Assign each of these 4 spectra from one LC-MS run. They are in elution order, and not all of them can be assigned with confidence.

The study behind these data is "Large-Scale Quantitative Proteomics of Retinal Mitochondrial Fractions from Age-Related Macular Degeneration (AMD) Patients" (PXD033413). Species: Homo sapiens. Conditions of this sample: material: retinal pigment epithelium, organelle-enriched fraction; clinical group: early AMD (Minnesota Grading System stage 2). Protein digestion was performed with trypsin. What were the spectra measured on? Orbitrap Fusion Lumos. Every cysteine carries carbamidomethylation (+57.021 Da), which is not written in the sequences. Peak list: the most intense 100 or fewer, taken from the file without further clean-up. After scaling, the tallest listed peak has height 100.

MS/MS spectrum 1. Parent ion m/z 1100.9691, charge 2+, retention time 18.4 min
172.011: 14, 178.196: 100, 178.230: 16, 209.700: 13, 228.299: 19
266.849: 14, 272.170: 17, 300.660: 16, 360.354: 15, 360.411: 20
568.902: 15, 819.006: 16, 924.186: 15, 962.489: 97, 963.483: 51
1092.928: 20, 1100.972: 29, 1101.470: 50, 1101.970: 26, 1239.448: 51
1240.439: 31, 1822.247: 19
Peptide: DNQHQDEAEGDPGNRHEPR
Certainty: 60%
Next best: none of these 40%
Neutral mass: 2199.924 Da
Marked peaks: y2 (272.170), y8 (962.489), b11 (1239.448), parent++ (1100.972), parent++ isotope (1101.470), parent++ 2nd isotope (1101.970)

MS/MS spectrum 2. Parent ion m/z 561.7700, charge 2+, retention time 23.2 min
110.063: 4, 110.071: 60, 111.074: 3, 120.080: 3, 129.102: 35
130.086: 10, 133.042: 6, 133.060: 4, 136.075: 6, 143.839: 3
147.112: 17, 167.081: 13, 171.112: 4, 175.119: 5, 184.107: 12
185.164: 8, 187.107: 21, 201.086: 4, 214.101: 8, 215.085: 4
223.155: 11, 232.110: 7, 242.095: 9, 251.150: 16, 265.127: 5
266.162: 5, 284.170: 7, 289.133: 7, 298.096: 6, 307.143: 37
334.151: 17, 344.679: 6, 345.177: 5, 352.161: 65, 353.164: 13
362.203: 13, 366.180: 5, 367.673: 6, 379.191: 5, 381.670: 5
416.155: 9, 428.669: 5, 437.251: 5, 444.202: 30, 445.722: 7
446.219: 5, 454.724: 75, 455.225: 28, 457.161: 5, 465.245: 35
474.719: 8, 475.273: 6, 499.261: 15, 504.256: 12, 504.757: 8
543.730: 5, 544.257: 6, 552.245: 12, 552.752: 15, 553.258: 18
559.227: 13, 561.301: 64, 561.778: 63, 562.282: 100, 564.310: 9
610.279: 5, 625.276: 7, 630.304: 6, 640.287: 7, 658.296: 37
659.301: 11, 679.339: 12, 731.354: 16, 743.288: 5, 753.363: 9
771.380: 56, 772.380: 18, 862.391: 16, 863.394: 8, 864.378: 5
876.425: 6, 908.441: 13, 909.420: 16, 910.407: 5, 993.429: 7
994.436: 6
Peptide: DVHLVDHCK
Certainty: 99%
Bonds covered: 8 of 8
Source protein: Protein O-glucosyltransferase 1 (POGLUT1, Q8NBL1)
Neutral mass: 1121.525 Da
Order taken from the database: none
Marked peaks: y1 (147.112), y2 (307.143), y3 (444.202), y4 (559.227), y5 (658.296), y6 (771.380), y7 (908.441), y7++ (454.724), y8++ (504.256), b3 (352.161), b4 (465.245), b5 (564.310), b6 (679.339), y1-H2O (129.102), y1-NH3 (130.086), y2-H2O (289.133), y5-H2O (640.287), y6-H2O (753.363), y7-H2O++ (445.722), b3-H2O (334.151), a2 (187.107), a4 (437.251), parent-NH3++ (553.258), HL-CO internal (223.155), HL internal (251.150), HC internal (298.096), imm H (110.071), imm C(cam) (133.042), imm H isotope (111.074), b3 isotope (353.164), y7-H2O++ isotope (446.219), y7++ isotope (455.225), y8++ isotope (504.757), y5 isotope (659.301), y6 isotope (772.380)
Further peaks fit a co-eluting peptide: QMMTMHNTK, 2+, precursor 561.25. Ions: y3 (362.203), y4 (499.261), y5 (630.304), y7 (862.391), y8 (993.429)

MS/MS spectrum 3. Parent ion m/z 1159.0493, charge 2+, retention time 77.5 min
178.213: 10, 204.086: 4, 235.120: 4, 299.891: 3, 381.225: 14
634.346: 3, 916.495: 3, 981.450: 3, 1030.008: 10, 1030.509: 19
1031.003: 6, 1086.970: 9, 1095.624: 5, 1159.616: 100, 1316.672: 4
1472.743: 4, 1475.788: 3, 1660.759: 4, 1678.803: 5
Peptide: EEPPSTGFGVTQETEFSIPHK
Certainty: 60%
Next best: none of these 40%
Neutral mass: 2316.084 Da
Marked peaks: y3 (381.225), y11 (1316.672), y13 (1472.743), y19++ (1030.008), y19++ isotope (1030.509), y19++ 2nd isotope (1031.003)

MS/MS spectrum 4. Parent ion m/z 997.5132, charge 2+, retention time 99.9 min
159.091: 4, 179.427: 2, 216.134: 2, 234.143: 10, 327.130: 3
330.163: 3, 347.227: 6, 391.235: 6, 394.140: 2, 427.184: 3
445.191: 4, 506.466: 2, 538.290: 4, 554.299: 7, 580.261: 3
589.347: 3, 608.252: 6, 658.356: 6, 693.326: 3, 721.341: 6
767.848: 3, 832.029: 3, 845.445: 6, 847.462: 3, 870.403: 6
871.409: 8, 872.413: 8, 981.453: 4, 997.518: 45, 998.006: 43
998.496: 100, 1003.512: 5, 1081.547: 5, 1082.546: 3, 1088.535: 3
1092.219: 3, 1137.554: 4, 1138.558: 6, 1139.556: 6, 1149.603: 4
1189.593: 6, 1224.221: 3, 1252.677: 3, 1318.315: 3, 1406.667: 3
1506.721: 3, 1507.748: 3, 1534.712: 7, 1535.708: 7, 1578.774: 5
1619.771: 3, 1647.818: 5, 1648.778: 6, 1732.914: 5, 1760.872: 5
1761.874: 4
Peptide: YRESPLVSAWSEELISK
Certainty: 90%
Bonds covered: 7 of 16
Source protein: GDH/6PGL endoplasmic bifunctional protein (H6PD, O95479)
Neutral mass: 1993.012 Da
Order taken from the database: Y1-V7, S8-A9, S11-E12, S16-K17
Marked peaks: y2 (234.143), y3 (347.227), y5 (589.347), b7 (845.445), b9 (1003.512), b10 (1189.593), b13 (1534.712), b15 (1760.872), y2-H2O (216.134), a13 (1506.721), imm W (159.091), b13 isotope (1535.708), b15 isotope (1761.874)